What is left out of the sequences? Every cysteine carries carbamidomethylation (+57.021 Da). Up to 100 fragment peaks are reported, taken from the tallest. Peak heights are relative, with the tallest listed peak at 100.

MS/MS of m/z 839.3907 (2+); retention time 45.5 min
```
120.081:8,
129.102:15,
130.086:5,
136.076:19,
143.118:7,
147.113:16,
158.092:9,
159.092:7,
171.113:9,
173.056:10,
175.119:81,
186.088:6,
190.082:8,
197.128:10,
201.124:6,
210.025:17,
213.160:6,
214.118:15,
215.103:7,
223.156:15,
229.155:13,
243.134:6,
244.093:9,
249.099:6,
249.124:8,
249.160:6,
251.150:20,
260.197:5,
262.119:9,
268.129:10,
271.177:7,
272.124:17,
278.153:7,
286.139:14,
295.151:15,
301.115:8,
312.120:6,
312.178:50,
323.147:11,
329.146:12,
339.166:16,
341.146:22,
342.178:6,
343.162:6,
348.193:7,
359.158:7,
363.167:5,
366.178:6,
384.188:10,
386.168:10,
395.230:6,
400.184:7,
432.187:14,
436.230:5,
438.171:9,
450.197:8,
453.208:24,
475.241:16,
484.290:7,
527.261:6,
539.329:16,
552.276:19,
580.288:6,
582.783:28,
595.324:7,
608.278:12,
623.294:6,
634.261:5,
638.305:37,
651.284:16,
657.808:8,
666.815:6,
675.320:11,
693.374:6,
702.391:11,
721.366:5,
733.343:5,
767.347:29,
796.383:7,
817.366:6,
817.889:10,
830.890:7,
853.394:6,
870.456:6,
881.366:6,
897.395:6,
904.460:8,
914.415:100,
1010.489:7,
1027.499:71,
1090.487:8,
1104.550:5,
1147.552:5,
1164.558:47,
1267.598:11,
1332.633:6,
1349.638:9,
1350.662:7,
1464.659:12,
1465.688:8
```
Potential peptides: {"(carb)-AVDGQHLFEYYHR": "99%"}
Calculated mass: 1676.7696 Da | Mass error: -1.6 ppm | Bonds covered: 11 of 12 | Source protein: Galectin-9 (LGALS9, O00182) | Position in protein: 320-332 | Observed mass: 1676.767 Da
Annotation:
- 120.081: immonium F
- 136.076: immonium Y
- 158.092: y1-NH3
- 173.056: internal-DG
- 175.119: y1
- 186.088: internal-GQ
- 214.118: b2
- 215.103: internal-VD
- 223.156: internal-HL-CO
- 251.150: internal-HL
- 272.124: internal-VDG
- 295.151: y2-NH3
- 301.115: internal-DGQ
- 312.178: y2
- 323.147: internal-GQH
- 329.146: b3
- 386.168: b4
- 400.184: internal-VDGQ
- 436.230: internal-GQHL
- 438.171: internal-DGQH
- 475.241: y3
- 527.261: internal-HLFE
- 582.783: y8++
- 623.294: a6
- 634.261: b6-NH3
- 638.305: y4
- 651.284: b6
- 666.815: y10-NH3++
- 675.320: y10++
- 767.347: y5
- 897.395: y6-NH3
- 914.415: y6
- 1027.499: y7
- 1164.558: y8
- 1349.638: y10
- 1464.659: y11

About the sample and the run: The sample was obtained from Homo sapiens. Conditions of this sample: clinical group: histologically normal; time: adult; material: monocytes; extract: basic reversed-phase peptide fractionation; method: basic reversed-phase fractionation, LTQ Orbitrap Elite; fraction: 10. Fragmentation by HCD.